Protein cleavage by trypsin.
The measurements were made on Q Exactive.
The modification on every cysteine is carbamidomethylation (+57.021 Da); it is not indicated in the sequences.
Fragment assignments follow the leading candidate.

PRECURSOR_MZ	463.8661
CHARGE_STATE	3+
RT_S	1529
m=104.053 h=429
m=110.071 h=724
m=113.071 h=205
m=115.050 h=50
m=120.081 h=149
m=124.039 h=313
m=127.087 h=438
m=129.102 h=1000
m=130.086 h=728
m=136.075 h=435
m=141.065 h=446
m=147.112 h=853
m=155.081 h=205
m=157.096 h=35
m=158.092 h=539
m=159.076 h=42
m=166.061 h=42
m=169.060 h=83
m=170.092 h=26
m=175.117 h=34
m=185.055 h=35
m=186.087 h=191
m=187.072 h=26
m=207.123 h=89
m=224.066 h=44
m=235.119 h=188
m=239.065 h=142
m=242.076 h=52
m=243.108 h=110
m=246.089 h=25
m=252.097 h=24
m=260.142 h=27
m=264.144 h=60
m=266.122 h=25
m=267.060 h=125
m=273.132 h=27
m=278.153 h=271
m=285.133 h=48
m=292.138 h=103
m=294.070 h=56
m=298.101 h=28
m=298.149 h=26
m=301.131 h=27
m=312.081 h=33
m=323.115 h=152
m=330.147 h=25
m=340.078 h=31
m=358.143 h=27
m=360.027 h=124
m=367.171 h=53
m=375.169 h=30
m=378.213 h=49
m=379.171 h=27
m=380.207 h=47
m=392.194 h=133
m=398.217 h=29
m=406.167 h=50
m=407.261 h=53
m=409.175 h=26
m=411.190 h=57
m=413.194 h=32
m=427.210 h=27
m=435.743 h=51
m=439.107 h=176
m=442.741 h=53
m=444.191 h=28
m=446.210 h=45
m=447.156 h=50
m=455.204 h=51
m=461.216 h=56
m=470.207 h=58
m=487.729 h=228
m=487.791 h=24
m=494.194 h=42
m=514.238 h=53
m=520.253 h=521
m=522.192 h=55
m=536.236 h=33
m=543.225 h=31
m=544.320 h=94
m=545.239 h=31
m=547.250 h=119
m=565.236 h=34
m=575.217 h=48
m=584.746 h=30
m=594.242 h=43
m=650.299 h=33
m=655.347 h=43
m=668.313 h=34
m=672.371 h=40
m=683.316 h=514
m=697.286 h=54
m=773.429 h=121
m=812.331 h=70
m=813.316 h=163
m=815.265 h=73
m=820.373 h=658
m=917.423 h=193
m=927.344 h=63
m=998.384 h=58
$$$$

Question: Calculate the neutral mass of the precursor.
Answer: The neutral mass is 1388.576 Da, from (m/z − 1.00728) × 3.

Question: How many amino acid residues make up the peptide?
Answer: The peptide has 13 residues.

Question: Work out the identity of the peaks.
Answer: y1 (147.112); y2 (278.153); y3 (392.194); y5 (520.253); y6 (683.316); y7 (820.373); y8 (917.423); y9^2+ (487.729); y10^2+ (545.239); b2 (186.087); b9 (927.344); b10 (998.384); y1-18 (129.102); y1-17 (130.086); y2-18 (260.142); y3-17 (375.169); y4-17 (446.210); y10-18^2+ (536.236); y11-17^2+ (594.242); b2-17 (169.060); a2 (158.092); internal GP-28 (127.087); internal GP (155.081); internal AD-28 (159.076); internal AD (187.072); internal PH-28 (207.123); internal PH (235.119); internal GAN (243.108); internal NM (246.089); internal HY-28 (273.132); internal GPH (292.138); internal HY (301.131); internal GPHY (455.204); imm(M) (104.053); imm(H) (110.071); imm(Y) (136.075)

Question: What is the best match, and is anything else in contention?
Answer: NADDGPHYGANMK
Confidence in the match: 99%